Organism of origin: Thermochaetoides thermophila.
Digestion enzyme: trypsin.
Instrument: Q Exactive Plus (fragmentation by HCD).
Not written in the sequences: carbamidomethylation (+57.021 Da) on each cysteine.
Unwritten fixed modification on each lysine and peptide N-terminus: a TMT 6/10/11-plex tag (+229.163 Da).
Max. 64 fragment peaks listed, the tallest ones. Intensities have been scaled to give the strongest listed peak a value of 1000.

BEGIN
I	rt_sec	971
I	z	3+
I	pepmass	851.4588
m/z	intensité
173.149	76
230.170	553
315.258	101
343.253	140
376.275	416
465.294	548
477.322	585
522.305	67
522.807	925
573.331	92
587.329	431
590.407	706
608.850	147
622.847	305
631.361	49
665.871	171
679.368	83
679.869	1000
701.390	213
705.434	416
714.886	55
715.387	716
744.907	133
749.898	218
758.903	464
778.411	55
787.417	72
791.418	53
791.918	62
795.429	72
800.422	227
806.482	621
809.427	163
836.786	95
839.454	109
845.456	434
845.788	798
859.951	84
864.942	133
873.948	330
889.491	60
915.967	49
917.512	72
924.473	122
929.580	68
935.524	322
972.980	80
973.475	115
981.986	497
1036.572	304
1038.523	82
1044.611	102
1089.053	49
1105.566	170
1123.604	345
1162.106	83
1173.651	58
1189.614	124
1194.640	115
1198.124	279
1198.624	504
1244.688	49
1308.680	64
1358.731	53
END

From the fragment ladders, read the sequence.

Precursor m/z 851.4588 at 3+ works out to 2551.355 Da neutral mass.

y ladder as read from the C-terminus, with water plus a proton (19.018) as the base:
y1 376.275: +357.257 = K(+229.16)
y2 477.322: +101.047 = T
y3 590.407: +113.085 = L/I
y4 705.434: +115.027 = D
y5 806.482: +101.048 = T
y6 935.524: +129.042 = E
y7 1036.572: +101.048 = T
y8 1123.604: +87.032 = S
y9 1194.640: +71.036 = A
y10 1308.680: +114.040 = N
Delta mass, final y ion to intact peptide (MH+): 1243.68 = a gap, not read here

b series read N-terminus first; origin at a proton (1.007):
b1 343.253: +342.246 = L/I with the terminal +229.16
b 929.580: +586.327 = a gap, not read here
b 1044.611: +115.031 = D
b 1173.651: +129.040 = E
b 1244.688: +71.037 = A
b 1358.731: +114.043 = N

These singly charged ions give only part of the sequence: L[586.327]DEANASTETDLTK. Read L as L or I.

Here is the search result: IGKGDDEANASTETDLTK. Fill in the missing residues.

- GK(+229.16)GD: calculated 586.328, observed 586.327
Its calculated mass is 2551.359 Da, and the precursor gives 2551.355.

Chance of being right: 99%
Assignments:
| m/z | ion |
|---|---|
| 376.28 | y1 |
| 477.32 | y2 |
| 590.41 | y3 |
| 705.43 | y4 |
| 806.48 | y5 |
| 935.52 | y6 |
| 1036.57 | y7 |
| 1123.60 | y8 |
| 1194.64 | y9 |
| 1308.68 | y10 |
| 1105.57 | y17^2 |
| 343.25 | b1 |
| 929.58 | b5 |
| 465.29 | b5^2 |
| 1044.61 | b6 |
| 522.81 | b6^2 |
| 1173.65 | b7 |
| 587.33 | b7^2 |
| 1244.69 | b8 |
| 622.85 | b8^2 |
| 1358.73 | b9 |
| 679.87 | b9^2 |
| 715.39 | b10^2 |
| 758.90 | b11^2 |
| 809.43 | b12^2 |
| 873.95 | b13^2 |
| 924.47 | b14^2 |
| 981.99 | b15^2 |
| 1038.52 | b16^2 |
| 1089.05 | b17^2 |
| 917.51 | y6-H2O |
| 749.90 | b11-H2O^2 |
| 800.42 | b12-H2O^2 |
| 864.94 | b13-H2O^2 |
| 915.97 | b14-NH3^2 |
| 972.98 | b15-H2O^2 |
| 973.48 | b15-NH3^2 |
| 315.26 | a1 |
| 845.46 | prec-H2O^3 |
| 845.79 | prec-NH3^3 |
| 230.17 | tag ion |